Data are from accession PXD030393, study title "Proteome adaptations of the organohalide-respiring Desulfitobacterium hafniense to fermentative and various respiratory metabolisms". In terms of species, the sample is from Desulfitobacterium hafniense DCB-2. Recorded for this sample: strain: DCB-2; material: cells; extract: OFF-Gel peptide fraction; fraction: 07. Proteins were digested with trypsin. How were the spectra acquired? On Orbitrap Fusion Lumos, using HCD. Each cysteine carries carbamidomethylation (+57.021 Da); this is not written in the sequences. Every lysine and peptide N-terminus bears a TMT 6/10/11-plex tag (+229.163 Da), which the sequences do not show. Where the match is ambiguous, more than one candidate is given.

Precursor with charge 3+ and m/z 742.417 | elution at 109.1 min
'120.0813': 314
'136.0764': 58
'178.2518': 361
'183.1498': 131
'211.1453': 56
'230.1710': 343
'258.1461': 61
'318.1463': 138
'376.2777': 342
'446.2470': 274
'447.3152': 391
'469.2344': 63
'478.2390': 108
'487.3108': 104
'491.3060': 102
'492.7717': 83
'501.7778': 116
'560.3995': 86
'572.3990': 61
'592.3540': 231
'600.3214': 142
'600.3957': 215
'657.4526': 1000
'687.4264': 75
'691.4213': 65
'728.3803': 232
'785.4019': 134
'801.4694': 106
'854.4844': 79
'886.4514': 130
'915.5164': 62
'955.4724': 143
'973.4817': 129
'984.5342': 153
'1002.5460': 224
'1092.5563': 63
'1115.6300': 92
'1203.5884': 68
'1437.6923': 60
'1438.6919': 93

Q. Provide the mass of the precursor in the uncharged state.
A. The calculation (m/z − 1.00728) × 3 returns 2224.229 Da.

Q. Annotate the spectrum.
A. {"y1": 376.2777, "y2": 447.3152, "y3": 560.3995, "y4": 657.4526, "b2": 446.2470, "b4": 600.3214, "b5": 728.3803, "b6": 785.4019, "b7": 886.4514, "b8": 973.4817, "b8-H2O": 955.4724, "b10-H2O": 1203.5884, "b12-H2O": 1437.6923, "internal IP-CO": 183.1498, "internal IP": 211.1453, "imm F": 120.0813, "intact tag": 230.1710, "b12-H2O isotope": 1438.6919}

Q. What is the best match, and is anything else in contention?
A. {"SEPGQGTSFTFSIPLAK": "secure"}

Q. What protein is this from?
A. Stage 0 sporulation protein A homolog (Dhaf_0411, B8G1V5), residues 638 to 654.

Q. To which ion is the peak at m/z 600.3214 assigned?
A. m/z 600.3214, ion b4, the first 4 residues (SEPG), charge 1+.

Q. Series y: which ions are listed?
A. y1, y2, y3 and y4.